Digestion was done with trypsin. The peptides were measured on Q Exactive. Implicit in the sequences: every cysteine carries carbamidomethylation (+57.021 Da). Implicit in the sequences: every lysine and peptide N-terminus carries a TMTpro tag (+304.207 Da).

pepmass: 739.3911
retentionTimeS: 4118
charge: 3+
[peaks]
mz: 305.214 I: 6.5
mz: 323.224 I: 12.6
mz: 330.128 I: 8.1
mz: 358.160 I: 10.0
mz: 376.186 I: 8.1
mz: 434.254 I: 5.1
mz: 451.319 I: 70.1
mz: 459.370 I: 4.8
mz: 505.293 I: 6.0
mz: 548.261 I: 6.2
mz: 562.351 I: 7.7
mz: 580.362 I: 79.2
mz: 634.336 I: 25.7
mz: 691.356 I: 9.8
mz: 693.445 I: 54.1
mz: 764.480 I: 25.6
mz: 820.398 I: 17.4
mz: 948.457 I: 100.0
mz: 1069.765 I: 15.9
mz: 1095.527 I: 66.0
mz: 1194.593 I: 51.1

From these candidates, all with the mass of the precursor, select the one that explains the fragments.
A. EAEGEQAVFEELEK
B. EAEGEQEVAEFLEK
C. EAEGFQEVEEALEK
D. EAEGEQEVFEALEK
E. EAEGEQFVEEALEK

Answer: E, EAEGEQFVEEALEK. How many b and y ions match? 9 for A, 9 for B, 10 for C, 10 for D and 12 for E.

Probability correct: 0.99
Fragment ions: 948.46 [b(6)]; 580.36 [y(2)]; 451.32 [y(1)]; 1095.53 [b(7)]; 693.45 [y(3)]; 1194.59 [b(8)]; 634.34 [b(3)]; 764.48 [y(4)]; 820.40 [b(5)]; 358.16 [int VEE]; 691.36 [b(4)]; 376.19 [int FVE]; 330.13 [int EEA]; 562.35 [y(2)-H2O]; 305.21 [cleaved tag]; 505.29 [b(2)]; 434.25 [b(1)]